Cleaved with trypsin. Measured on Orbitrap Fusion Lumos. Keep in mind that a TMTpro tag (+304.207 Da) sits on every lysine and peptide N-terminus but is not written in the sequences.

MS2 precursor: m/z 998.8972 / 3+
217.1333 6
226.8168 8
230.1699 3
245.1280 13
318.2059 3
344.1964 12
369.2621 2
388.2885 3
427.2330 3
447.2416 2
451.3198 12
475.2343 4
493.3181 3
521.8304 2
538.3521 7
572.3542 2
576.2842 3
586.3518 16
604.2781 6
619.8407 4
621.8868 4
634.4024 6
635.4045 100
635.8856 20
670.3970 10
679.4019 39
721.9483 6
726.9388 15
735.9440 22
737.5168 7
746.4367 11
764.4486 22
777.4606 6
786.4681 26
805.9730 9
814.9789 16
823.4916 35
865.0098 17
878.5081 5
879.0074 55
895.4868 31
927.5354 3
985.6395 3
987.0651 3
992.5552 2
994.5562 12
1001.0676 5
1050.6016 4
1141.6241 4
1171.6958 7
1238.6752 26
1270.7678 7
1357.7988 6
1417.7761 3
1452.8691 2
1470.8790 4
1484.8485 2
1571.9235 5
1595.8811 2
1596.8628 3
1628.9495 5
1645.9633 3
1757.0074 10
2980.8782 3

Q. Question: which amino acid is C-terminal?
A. Lysine [K].

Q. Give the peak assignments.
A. y1 +K 451.32, y2 +S 538.35, y3 +P 635.40, y3^2 318.21, y4 +E 764.45, y5 +M 895.49, y6 +V 994.56, y7 +F 1141.62, y8 +P 1238.68, y8^2 619.84, b1 +K 737.52, b1^2 369.26, b3 +FT 985.64, b3^2 493.32, b4^2 +G 521.83, b5 +E 1171.70, b5^2 586.35, b6 +V 1270.77, b6^2 635.89, b7 +S 1357.80, b7^2 679.40, b8 +L 1470.88, b8^2 735.94, b9 +T 1571.92, b9^2 786.47, b10 +G 1628.95, b10^2 814.98, b11 +Q 1757.01, b11^2 879.01, b12^2 +P 927.54, b13^2 +F 1001.07, b14^2 +V 1050.60, y4-H2O 746.44, b7-H2O^2 670.40, b8-H2O 1452.87, b8-H2O^2 726.94, b9-H2O^2 777.46, b10-H2O^2 805.97, b13-NH3^2 992.56, internal PF-CO 217.13, internal PF 245.13, internal PFV 344.20, internal PFVM 475.23, internal PFVME 604.28

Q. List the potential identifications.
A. KFTGEVSLTGQPFVMEPSK (prob. 99%)

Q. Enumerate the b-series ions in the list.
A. b1, b3, b4, b5, b6, b7, b8, b9, b10, b11, b12, b13 and b14.

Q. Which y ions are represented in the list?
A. y1, y2, y3, y4, y5, y6, y7 and y8.

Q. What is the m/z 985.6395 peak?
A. Peak at m/z 985.6395, assigned b3: the first 3 residues (KFT), charge 1+.

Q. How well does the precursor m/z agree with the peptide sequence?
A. The calculated m/z equals 998.8979; accordingly, the error equals -0.7 ppm.